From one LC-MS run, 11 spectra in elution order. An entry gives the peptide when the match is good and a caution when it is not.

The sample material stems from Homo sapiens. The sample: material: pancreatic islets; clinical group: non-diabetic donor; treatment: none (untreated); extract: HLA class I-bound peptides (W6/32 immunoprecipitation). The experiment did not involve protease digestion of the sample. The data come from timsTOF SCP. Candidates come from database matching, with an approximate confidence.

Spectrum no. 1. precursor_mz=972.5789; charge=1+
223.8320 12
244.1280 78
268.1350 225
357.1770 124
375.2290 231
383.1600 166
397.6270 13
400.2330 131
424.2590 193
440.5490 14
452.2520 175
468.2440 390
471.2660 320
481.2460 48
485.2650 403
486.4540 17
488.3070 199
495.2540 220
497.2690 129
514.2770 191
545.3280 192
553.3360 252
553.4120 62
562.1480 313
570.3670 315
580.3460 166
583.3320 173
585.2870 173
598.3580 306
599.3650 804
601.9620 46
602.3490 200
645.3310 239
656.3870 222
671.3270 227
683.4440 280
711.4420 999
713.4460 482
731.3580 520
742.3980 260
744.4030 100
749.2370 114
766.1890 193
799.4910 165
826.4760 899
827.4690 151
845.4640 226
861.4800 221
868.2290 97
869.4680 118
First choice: LKEGGLIDK (prob. 0.95)
Explained intensity: 42%
Source protein: Histone acetyltransferase KAT2A (KAT2A, Q92830)
Interpreted peaks: 711.4420 (b7) | 826.4760 (b8) | 485.2650 (b5) | 468.2440 (b5-17) | 570.3670 (a6) | 598.3580 (b6) | 683.4440 (a7) | 375.2290 (y3) | 602.3490 (y6) | 488.3070 (y4) | 545.3280 (y5) | 580.3460 (b6-18) | 827.4690 (b8+i) | 357.1770 (internal EGGL) | 244.1280 (y2-18)

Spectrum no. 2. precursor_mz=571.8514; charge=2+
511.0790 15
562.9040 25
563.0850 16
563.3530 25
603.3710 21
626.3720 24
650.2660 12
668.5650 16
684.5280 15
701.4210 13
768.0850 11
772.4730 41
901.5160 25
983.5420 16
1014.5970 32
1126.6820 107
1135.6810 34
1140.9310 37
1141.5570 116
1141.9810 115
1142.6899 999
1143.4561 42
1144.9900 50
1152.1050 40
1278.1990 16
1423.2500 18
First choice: no peptide assigned

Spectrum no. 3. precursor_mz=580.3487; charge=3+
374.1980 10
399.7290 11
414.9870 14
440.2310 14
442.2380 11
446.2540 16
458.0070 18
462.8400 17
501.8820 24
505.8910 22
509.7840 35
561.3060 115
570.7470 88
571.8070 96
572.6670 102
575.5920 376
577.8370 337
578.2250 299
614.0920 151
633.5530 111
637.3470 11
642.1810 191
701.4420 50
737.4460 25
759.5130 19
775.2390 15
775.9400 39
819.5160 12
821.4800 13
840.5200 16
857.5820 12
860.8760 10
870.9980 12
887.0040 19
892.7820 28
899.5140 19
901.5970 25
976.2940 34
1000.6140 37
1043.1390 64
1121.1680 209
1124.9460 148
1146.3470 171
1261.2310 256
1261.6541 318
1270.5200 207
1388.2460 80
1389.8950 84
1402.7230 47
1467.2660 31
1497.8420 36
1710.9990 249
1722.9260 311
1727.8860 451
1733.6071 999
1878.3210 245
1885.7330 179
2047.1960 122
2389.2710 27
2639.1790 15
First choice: unassigned

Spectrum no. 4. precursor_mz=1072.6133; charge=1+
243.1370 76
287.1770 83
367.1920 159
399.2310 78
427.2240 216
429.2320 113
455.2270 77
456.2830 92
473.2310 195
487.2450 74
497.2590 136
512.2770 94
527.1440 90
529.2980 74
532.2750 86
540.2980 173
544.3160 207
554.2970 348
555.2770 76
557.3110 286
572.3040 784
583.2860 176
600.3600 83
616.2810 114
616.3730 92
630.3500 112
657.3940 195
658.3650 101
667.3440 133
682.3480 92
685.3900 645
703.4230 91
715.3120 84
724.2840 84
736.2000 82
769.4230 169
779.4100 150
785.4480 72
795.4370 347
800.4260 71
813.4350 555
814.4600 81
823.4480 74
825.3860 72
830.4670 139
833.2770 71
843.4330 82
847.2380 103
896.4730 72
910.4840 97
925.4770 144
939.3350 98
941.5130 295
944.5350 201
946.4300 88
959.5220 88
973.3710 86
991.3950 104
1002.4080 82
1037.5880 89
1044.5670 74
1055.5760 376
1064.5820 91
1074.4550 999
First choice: KQTDVLQQL (prob. 0.95)
Explained intensity: 43%
Source protein: Cytoplasmic dynein 1 heavy chain 1 (DYNC1H1, Q14204)
Interpreted peaks: 572.3040 (b5) | 685.3900 (b6) | 813.4350 (b7) | 1055.5760 (p-17) | 554.2970 (b5-18) | 795.4370 (b7-18) | 941.5130 (b8) | 544.3160 (a5) | 944.5350 (y8) | 473.2310 (b4) | 657.3940 (a6) | 429.2320 (internal TDVL) | 600.3600 (y5) | 455.2270 (b4-18) | 555.2770 (b5-17) | 785.4480 (a7)

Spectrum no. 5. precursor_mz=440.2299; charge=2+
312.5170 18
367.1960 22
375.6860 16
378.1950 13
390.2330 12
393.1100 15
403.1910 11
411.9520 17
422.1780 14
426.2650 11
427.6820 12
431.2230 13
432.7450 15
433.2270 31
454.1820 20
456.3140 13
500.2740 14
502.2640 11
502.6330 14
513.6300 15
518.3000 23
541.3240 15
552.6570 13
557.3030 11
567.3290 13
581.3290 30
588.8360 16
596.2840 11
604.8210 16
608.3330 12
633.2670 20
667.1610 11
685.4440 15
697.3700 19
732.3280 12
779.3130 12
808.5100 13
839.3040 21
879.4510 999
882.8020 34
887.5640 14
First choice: no confident match

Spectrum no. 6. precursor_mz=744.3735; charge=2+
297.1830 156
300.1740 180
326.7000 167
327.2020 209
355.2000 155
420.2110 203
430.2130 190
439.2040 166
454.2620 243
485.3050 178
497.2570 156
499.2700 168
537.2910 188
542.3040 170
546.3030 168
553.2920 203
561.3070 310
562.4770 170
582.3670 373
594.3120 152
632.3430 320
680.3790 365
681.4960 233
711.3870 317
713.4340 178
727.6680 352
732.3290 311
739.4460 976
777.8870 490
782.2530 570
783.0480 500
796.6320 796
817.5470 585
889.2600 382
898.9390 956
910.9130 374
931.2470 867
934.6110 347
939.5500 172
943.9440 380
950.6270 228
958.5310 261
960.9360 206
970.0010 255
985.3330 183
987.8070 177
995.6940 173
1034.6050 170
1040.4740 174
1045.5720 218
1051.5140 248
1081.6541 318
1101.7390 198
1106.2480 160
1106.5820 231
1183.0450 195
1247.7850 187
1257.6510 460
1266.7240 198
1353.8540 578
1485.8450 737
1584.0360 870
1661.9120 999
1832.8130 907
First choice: no confident match

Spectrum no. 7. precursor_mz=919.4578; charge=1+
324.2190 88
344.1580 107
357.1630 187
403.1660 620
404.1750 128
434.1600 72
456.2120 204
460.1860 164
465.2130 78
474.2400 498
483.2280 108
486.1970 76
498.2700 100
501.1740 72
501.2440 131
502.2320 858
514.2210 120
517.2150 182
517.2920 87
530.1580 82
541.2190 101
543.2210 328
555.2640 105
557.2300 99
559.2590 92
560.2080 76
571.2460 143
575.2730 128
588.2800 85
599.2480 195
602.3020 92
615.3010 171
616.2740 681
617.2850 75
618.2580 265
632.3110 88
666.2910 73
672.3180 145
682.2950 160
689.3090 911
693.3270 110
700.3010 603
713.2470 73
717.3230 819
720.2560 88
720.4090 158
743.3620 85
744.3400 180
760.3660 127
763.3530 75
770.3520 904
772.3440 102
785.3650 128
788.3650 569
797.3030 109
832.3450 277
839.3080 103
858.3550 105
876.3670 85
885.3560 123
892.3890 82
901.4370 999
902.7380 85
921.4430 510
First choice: GVMDVNTAL (prob. 0.95)
Explained intensity: 54%
Source protein: Small ribosomal subunit protein eS12 (RPS12, P25398)
Interpreted peaks: 901.4370 (p-18) | 770.3520 (b8-18) | 502.2320 (b5) | 717.3230 (b7) | 616.2740 (b6) | 403.1660 (b4) | 700.3010 (b7-17) | 788.3650 (b8) | 474.2400 (a5) | 599.2480 (b6-17) | 615.3010 (y6-17) | 460.1860 (internal MDVN) | 404.1750 (b4+i) | 760.3660 (a8) | 632.3110 (y6) | 517.2920 (y5) | 588.2800 (a6) | 617.2850 (b6+i) | 763.3530 (y7)

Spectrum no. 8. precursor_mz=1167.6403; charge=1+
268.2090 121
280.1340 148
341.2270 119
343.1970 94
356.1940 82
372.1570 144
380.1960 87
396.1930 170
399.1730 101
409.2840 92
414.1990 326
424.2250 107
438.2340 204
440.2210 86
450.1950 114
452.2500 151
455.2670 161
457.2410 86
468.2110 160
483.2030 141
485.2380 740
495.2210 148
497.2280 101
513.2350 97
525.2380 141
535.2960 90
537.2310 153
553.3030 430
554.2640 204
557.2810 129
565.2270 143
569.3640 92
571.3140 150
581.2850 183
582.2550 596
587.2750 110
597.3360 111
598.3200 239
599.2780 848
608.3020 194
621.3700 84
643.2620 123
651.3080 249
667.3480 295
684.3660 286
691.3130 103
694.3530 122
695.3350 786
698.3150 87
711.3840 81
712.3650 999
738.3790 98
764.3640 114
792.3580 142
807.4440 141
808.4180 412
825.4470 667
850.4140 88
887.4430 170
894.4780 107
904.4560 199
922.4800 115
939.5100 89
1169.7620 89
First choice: NLAGENILNPL (prob. 0.95)
Explained intensity: 52%
Source protein: Epimerase family protein SDR39U1 (SDR39U1, Q9NRG7)
Interpreted peaks: 712.3650 (b7) | 599.2780 (b6) | 695.3350 (b7-17) | 485.2380 (b5) | 825.4470 (b8) | 582.2550 (b6-17) | 808.4180 (b8-17) | 414.1990 (internal GENI) | 684.3660 (a7) | 455.2670 (internal NILN) | 468.2110 (b5-17) | 372.1570 (internal AGEN) | 807.4440 (b8-18) | 694.3530 (b7-18) | 922.4800 (b9-17) | 343.1970 (y3) | 569.3640 (y5) | 457.2410 (a5) | 356.1940 (b4)

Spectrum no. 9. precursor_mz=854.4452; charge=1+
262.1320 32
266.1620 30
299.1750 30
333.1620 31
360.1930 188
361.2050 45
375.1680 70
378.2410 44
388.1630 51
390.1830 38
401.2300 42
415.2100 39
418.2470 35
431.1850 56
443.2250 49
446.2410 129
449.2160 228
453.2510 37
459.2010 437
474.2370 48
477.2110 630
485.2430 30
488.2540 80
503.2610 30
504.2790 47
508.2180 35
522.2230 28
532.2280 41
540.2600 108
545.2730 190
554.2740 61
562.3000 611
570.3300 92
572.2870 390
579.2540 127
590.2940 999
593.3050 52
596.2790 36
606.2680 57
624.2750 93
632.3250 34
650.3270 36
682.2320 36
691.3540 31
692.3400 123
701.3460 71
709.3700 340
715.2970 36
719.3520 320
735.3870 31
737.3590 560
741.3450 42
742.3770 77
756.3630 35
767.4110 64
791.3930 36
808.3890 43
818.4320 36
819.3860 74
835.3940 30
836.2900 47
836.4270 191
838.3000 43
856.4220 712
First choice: SGFGGALFV (prob. 0.90)
Explained intensity: 58%
Source protein: Chloride channel protein 2 (CLCN2, P51788)
Interpreted peaks: 590.2940 (b7) | 477.2110 (b6) | 562.3000 (a7) | 737.3590 (b8) | 459.2010 (b6-18) | 572.2870 (b7-18) | 709.3700 (a8) | 719.3520 (b8-18) | 449.2160 (a6) | 836.4270 (p-18) | 767.4110 (y8) | 388.1630 (b5-18) | 378.2410 (y3) | 333.1620 (internal FGGA) | 299.1750 (internal GGAL)

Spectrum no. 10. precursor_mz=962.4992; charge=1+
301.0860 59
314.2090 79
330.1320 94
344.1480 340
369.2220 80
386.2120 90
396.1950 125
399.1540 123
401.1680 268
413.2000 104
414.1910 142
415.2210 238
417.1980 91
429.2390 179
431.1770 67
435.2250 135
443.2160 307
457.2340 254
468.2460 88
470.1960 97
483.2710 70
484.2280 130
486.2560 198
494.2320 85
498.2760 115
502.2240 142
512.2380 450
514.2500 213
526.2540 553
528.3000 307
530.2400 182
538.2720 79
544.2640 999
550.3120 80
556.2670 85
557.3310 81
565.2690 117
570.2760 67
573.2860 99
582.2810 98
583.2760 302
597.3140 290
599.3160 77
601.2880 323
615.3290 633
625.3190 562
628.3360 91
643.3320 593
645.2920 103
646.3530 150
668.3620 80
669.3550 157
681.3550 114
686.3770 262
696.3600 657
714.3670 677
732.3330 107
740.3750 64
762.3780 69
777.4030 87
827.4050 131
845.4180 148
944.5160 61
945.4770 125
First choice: SILDDVAMV (prob. 0.80); else SIVEDGLMV (prob. 0.15)
Another sequence also explains some of the peaks.
Interpreted peaks, assuming the first: 544.2640 (b5) | 714.3670 (b7) | 696.3600 (b7-18) | 615.3290 (a6) | 643.3320 (b6) | 625.3190 (b6-18) | 526.2540 (b5-18) | 344.1480 (internal LDD) | 443.2160 (internal LDDV) | 401.1680 (internal DDVA) | 686.3770 (a7) | 457.2340 (internal ILDD) | 429.2390 (b4) | 845.4180 (b8) | 827.4050 (b8-18) | 945.4770 (p-17) | 330.1320 (internal DDV) | 314.2090 (b3) | 762.3780 (y7)

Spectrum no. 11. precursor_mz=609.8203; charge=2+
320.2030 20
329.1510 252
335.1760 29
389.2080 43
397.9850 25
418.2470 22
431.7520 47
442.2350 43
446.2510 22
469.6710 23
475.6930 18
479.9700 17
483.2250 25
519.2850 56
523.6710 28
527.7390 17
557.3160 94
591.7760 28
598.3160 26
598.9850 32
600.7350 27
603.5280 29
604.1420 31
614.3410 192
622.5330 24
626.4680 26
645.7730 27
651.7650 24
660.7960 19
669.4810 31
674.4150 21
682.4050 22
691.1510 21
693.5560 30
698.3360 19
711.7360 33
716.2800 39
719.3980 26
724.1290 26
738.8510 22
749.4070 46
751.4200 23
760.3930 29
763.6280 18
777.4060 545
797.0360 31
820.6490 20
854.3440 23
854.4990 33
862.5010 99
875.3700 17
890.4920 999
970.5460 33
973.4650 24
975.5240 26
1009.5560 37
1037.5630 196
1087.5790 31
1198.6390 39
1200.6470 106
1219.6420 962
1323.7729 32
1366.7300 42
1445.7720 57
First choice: RTWLGYLFY (prob. 0.85)
Explained intensity: 52%
Source protein: Probable thioesterase PNKD (PNKD, Q8N490)
Interpreted peaks: 890.4920 (b7) | 777.4060 (b6) | 329.1510 (y2) | 1037.5630 (b8) | 614.3410 (b5) | 862.5010 (a7) | 557.3160 (b4) | 519.2850 (b8^2) | 749.4070 (a6) | 442.2350 (y3) | 389.2080 (b6^2) | 1009.5560 (a8)